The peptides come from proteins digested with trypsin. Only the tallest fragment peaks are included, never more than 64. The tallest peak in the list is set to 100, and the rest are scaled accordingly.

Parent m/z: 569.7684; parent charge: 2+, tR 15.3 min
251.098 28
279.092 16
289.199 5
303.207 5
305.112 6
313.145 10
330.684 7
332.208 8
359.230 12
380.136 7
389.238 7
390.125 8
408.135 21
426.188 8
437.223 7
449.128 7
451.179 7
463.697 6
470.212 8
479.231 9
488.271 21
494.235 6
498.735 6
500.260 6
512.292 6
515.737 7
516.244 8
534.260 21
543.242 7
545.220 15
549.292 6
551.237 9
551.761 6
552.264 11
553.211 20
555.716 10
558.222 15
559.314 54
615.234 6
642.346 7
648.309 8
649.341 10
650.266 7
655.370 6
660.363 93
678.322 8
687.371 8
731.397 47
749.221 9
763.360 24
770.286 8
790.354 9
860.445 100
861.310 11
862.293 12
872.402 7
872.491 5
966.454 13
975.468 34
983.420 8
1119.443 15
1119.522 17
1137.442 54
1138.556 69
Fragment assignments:
mz,ion
251.098,a2
279.092,b2
330.684,y6^2
390.125,b3-H2O
408.135,b3
479.231,y9-H2O^2
559.314,y5
642.346,y6-H2O
660.363,y6
731.397,y7
860.445,y8
975.468,y9
Sequences that fit:
#1 YDEATAEAIR 99%
PTMs: none
Monoisotopic mass: 1137.5302 Da
Precursor error: -7.0 ppm
Cleavages seen: 5 of 9
Measured neutral mass: 1137.522 Da
Cleavage: one end was not made by the enzyme
Stretches of unproven order: A6-R10